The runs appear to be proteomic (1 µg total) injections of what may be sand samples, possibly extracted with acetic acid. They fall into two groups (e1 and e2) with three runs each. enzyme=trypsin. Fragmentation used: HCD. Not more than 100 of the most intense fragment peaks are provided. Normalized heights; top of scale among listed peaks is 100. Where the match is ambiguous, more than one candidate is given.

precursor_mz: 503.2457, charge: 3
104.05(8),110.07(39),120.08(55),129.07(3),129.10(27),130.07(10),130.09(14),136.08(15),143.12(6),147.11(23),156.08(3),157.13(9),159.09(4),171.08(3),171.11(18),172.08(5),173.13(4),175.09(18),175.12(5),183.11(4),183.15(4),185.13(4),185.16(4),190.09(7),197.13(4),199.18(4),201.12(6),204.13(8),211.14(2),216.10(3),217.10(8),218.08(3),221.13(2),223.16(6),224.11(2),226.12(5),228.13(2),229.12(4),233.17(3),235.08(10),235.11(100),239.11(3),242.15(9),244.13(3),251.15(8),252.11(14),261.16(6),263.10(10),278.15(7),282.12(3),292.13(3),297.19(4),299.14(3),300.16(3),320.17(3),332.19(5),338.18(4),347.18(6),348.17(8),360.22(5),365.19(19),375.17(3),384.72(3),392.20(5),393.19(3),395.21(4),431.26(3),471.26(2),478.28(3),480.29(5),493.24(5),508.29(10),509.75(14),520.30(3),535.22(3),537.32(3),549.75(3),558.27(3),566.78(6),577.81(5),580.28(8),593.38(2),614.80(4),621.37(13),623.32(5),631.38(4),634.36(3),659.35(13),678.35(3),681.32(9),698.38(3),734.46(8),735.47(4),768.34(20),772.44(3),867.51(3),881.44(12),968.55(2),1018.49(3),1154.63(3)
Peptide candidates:
  DFLNHLSTSTNMK, confident, 99%
Modified residues: none
Calculated mass: 1506.7137 Da
Error: +1.1 ppm
Matched intensity: 55%
Labelled peaks:
104.05	imm. M
110.07	imm. H
120.08	imm. F
129.10	y1-H2O
130.09	y1-NH3
147.11	y1
173.13	internal-LS-CO
183.11	internal-LS-H2O
201.12	internal-LS
216.10	internal-TN
223.16	internal-HL-CO
224.11	internal-NH-CO
228.13	internal-LN
235.11	a2
251.15	internal-HL
252.11	internal-NH
263.10	b2
278.15	y2
320.17	internal-HLS-H2O
338.18	internal-HLS
365.19	internal-LNH
375.17	y3-NH3
392.20	y3
478.28	internal-LNHL
493.24	y4
509.75	y9^2
558.27	y10-NH3^2
566.78	y10^2
580.28	y5
614.80	y11-NH3^2
623.32	y11^2
681.32	y6
881.44	y8
1018.49	y9
Probable co-eluting peptide: LGALDATVHTVVANK, charge 3, m/z 503.62; its peaks: b2 171.11, b3 242.15, y2 261.16, y3 332.19, y4 431.26, y6 631.38, y8 867.51, y9 968.55